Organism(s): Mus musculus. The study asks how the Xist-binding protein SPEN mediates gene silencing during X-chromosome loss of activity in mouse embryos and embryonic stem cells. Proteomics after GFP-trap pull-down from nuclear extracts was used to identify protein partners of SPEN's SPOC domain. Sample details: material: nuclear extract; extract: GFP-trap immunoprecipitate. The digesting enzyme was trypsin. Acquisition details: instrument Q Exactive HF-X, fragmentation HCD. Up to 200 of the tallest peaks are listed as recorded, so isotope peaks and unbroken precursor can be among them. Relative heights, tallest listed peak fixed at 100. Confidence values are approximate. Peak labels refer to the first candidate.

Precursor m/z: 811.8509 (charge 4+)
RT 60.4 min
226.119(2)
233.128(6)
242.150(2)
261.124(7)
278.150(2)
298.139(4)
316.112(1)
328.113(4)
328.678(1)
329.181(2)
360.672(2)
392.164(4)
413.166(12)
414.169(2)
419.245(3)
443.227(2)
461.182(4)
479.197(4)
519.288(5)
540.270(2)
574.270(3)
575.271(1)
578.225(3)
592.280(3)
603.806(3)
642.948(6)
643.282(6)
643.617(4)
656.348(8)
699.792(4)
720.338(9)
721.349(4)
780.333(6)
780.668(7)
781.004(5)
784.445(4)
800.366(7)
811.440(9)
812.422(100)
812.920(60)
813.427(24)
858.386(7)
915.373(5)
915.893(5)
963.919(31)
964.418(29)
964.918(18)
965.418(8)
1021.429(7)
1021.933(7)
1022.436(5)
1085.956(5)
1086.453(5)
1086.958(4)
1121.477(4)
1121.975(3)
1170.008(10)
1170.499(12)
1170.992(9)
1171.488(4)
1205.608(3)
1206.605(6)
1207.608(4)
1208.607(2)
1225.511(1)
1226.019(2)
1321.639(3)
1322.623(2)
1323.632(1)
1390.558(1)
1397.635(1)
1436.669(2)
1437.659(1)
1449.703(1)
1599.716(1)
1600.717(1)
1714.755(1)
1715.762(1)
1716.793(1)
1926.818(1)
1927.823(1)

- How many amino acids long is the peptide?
  Residue count: 29.

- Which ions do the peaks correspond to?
  963.92 = y17^2+, 964.42 = y17^2+ isotope, 964.92 = y17^2+ 2nd isotope, 413.17 = internal PAED, 1170.01 = y21^2+, 720.34 = internal PYMSIQ, 656.35 = y6, 965.42 = y17^2+ 3rd isotope, 780.67 = y21^3+ isotope, 1021.93 = y18^2+ isotope, 261.12 = internal PY, 1021.43 = y18^2+, 800.37 = y14^2+, 643.28 = y17^3+ isotope, 780.33 = y21^3+, 642.95 = y17^3+, 1206.61 = y11, 233.13 = internal PY-CO, 1085.96 = y19^2+, 1086.45 = y19^2+ isotope, 1022.44 = y18^2+ 2nd isotope, 781.00 = y21^3+ 2nd isotope, 519.29 = y5, 298.14 = internal PAE, 1086.96 = y19^2+ 2nd isotope, 392.16 = internal PYM, 643.62 = y17^3+ 2nd isotope, 1207.61 = y11 isotope, 784.45 = y7, 479.20 = internal PYMS, 328.11 = internal DPD, 1121.48 = y20^2+, 603.81 = y11^2+, 1121.98 = y20^2+ isotope, 592.28 = internal PYMSI, 578.23 = b5, 1321.64 = y12, 414.17 = internal PAED isotope, 226.12 = internal QP, 329.18 = internal SIQ, 242.15 = internal IQ, 1436.67 = y13, 1226.02 = y22-NH3^2+ isotope, 1208.61 = y11 2nd isotope, 1225.51 = y22-NH3^2+, 316.11 = internal AED, 1599.72 = y14, 1927.82 = y17 isotope, 1926.82 = y17, 328.68 = y6^2+, 1600.72 = y14 isotope, 1715.76 = y15 isotope, 1714.76 = y15

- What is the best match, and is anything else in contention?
  1. GEPYMSIQPAEDPDDYDDGFSMKHTATAR: firm

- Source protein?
  SWI/SNF-related matrix-associated actin-dependent regulator of chromatin subfamily E member 1 (Smarce1, O54941), residues 167 to 195.

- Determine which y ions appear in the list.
  y5, y6, y7, y11, y12, y13, y14, y15, y17, y18, y19, y20 and y21.

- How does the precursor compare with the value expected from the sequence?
  Computed m/z 811.8513, giving -0.5 ppm error.

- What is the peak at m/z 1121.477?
  The peak at m/z 1121.477 is the ion y20^2+, which here means the last 20 residues (AEDPDDYDDGFSMKHTATAR), charge 2+.